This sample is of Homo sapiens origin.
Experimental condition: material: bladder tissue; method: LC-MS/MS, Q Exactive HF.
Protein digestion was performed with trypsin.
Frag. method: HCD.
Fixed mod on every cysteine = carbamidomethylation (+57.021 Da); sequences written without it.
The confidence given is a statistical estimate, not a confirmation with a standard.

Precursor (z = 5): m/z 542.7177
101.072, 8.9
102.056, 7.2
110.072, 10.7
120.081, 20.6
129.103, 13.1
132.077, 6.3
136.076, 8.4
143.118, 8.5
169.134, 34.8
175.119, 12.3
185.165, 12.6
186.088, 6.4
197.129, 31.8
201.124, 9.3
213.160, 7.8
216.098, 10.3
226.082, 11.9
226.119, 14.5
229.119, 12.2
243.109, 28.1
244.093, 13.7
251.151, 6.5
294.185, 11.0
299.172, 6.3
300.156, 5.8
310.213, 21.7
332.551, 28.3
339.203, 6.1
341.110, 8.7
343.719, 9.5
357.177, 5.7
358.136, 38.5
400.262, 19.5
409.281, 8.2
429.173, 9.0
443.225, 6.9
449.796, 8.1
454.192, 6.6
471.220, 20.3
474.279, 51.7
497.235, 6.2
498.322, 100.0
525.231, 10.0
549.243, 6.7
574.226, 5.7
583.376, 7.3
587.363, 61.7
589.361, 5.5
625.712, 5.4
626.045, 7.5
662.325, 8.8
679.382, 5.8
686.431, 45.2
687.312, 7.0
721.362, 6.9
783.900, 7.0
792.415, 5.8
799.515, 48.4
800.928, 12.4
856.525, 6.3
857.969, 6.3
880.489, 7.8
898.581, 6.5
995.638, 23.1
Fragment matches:
175.119 y1
474.279 y4
587.363 y5
294.185 y5^2
686.431 y6
343.719 y6^2
799.515 y7
400.262 y7^2
898.581 y8
449.796 y8^2
995.638 y9
498.322 y9^2
332.551 y9^3
583.376 y11^2
625.712 y17^3
244.093 b2
357.177 b3
721.362 b6
800.928 b14^2
226.082 b2-H2O
792.415 b14-NH3^2
216.098 a2
169.134 PV-CO internal
185.165 VL-CO internal
186.088 QG internal
197.129 PV internal
201.124 LD-CO internal
213.160 VL internal
226.119 PQ internal
229.119 LD internal
251.151 LH internal
299.172 LQG internal
310.213 IPV internal
339.203 PQL internal
409.281 PVLV internal
101.072 imm(Q)
102.056 imm(E)
110.072 imm(H)
626.045 y17^3 isotope
ID: NELHNLLDKPQLQGIPVLVLGNKR via the M+1 peak (0.90)
PTMs: none
Formula: C121H206N36O34
Calculated mass: 2707.5497 Da